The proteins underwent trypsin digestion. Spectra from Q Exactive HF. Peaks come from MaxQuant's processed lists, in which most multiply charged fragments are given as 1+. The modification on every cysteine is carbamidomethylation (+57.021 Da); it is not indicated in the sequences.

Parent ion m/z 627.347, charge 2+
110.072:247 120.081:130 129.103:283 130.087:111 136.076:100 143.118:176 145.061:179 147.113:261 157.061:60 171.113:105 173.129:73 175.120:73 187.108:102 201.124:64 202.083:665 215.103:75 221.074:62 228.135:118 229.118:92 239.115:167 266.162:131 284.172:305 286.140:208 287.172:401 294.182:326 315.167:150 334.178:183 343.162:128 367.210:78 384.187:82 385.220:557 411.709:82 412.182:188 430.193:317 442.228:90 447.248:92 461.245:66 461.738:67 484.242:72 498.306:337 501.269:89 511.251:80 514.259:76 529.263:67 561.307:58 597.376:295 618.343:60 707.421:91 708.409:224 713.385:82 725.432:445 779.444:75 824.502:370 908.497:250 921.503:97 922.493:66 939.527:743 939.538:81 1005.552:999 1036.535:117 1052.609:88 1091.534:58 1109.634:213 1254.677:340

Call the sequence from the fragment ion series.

Precursor m/z 627.347, charge 2+, neutral mass 1252.679 Da.

Reading the y ions from the C-terminus, with water plus a proton (19.018) as the start:
y1 147.113: +128.095 = K
y2 284.172: +137.059 = H
y3 385.220: +101.048 = T
y4 498.306: +113.086 = L/I
y5 597.376: +99.070 = V
y6 725.432: +128.056 = Q
y7 824.502: +99.070 = V
y8 939.527: +115.025 = D
y9 1052.609: +113.082 = L/I
y10 1109.634: +57.025 = G
Subtracting the last y ion from MH+: 144.05 = a gap that fits G + S (order open)

b ions: N-terminus first, starting mass one proton (1.007):
b2 145.061: +144.054 = a gap that fits G + S (order open)
b3 202.083: +57.022 = G
b4 315.167: +113.084 = L/I
b5 430.193: +115.026 = D
b6 529.263: +99.070 = V

Combined: (144.054 Da)GLDVQVLTHK. These steps give only the mass of each gap. Leu and Ile weigh the same, so both are written L.

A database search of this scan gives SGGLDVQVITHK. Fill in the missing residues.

- SG: calculated 144.053, observed 144.054
The peptide's calculated mass is 1252.678 Da.

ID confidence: confident
Explained peaks:
immonium H	110.07
y1-H2O	129.10
y1-NH3	130.09
int. GL-CO	143.12
b2	145.06
y1	147.11
int. GL	171.11
int. DV-CO	187.11
int. LD-CO	201.12
b3	202.08
int. DV	215.10
int. VQ	228.14
int. LD	229.12
int. TH	239.12
y2-H2O	266.16
y2	284.17
int. GLD	286.14
a4	287.17
b4	315.17
int. DVQ	343.16
y3-H2O	367.21
y3	385.22
b5-H2O	412.18
b5	430.19
int. DVQV	442.23
y4	498.31
a6	501.27
b6-H2O	511.25
b6	529.26
y5	597.38
prec-H2O++	618.34
y6-H2O	707.42
y6-NH3	708.41
y6	725.43
y7	824.50
y8-NH3	922.49
y8	939.53
y9	1052.61
y10	1109.63